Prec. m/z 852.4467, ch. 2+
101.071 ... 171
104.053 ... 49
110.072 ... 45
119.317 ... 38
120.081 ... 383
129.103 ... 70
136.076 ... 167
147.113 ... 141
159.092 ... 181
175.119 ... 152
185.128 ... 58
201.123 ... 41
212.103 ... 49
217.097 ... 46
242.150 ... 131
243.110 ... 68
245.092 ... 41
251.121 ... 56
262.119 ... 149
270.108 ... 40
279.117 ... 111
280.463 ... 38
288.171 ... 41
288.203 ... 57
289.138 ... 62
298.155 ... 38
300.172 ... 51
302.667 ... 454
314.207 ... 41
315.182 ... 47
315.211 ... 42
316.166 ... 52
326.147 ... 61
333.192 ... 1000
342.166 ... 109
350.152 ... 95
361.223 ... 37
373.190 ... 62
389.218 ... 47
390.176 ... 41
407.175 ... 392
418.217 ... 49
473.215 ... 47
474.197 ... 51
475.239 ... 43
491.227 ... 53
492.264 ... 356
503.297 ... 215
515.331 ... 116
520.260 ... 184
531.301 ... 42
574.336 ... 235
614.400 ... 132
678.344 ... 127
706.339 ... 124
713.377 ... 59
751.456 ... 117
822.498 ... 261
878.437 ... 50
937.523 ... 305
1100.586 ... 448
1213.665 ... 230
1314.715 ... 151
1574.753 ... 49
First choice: FNQTLYDAHVNLLR (0.99)
Molecular formula: C77H118N22O22; Explained intensity: 38%; Bond coverage: 11 of 13; Measured neutral mass: 1702.879 Da; Residues whose order the peaks leave open: F1-N2, N11-L12
Fragment assignments:
101.071 ... 171 (Q immonium)
104.053 ... 49 (unassigned)
110.072 ... 45 (H immonium)
119.317 ... 38 (unassigned)
120.081 ... 383 (F immonium)
129.103 ... 70 (unassigned)
136.076 ... 167 (Y immonium)
147.113 ... 141 (unassigned)
159.092 ... 181 (unassigned)
175.119 ... 152 (y1)
185.128 ... 58 (unassigned)
201.123 ... 41 (unassigned)
212.103 ... 49 (unassigned)
217.097 ... 46 (unassigned)
242.150 ... 131 (unassigned)
243.110 ... 68 (unassigned)
245.092 ... 41 (b2-17)
251.121 ... 56 (unassigned)
262.119 ... 149 (b2)
270.108 ... 40 (unassigned)
279.117 ... 111 (unassigned)
280.463 ... 38 (unassigned)
288.171 ... 41 (unassigned)
288.203 ... 57 (y2)
289.138 ... 62 (unassigned)
298.155 ... 38 (unassigned)
300.172 ... 51 (unassigned)
302.667 ... 454 (unassigned)
314.207 ... 41 (unassigned)
315.182 ... 47 (unassigned)
315.211 ... 42 (unassigned)
316.166 ... 52 (unassigned)
326.147 ... 61 (unassigned)
333.192 ... 1000 (unassigned)
342.166 ... 109 (unassigned)
350.152 ... 95 (unassigned)
361.223 ... 37 (unassigned)
373.190 ... 62 (unassigned)
389.218 ... 47 (unassigned)
390.176 ... 41 (b3)
407.175 ... 392 (unassigned)
418.217 ... 49 (unassigned)
473.215 ... 47 (b4-18)
474.197 ... 51 (b4-17)
475.239 ... 43 (unassigned)
491.227 ... 53 (b4)
492.264 ... 356 (unassigned)
503.297 ... 215 (unassigned)
515.331 ... 116 (y4)
520.260 ... 184 (unassigned)
531.301 ... 42 (unassigned)
574.336 ... 235 (unassigned)
614.400 ... 132 (y5)
678.344 ... 127 (unassigned)
706.339 ... 124 (unassigned)
713.377 ... 59 (y12-17^2)
751.456 ... 117 (y6)
822.498 ... 261 (y7)
878.437 ... 50 (unassigned)
937.523 ... 305 (y8)
1100.586 ... 448 (y9)
1213.665 ... 230 (y10)
1314.715 ... 151 (y11)
1574.753 ... 49 (unassigned)

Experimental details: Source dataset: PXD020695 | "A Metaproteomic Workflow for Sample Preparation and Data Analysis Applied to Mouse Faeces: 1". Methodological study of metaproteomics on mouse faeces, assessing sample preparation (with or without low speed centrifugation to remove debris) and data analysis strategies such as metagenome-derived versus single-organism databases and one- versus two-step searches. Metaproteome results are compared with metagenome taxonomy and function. Experimental condition: organism: mouse gut metagenome; material: faeces. The enzyme used for digestion was trypsin. Instrument: Q Exactive HF, HCD.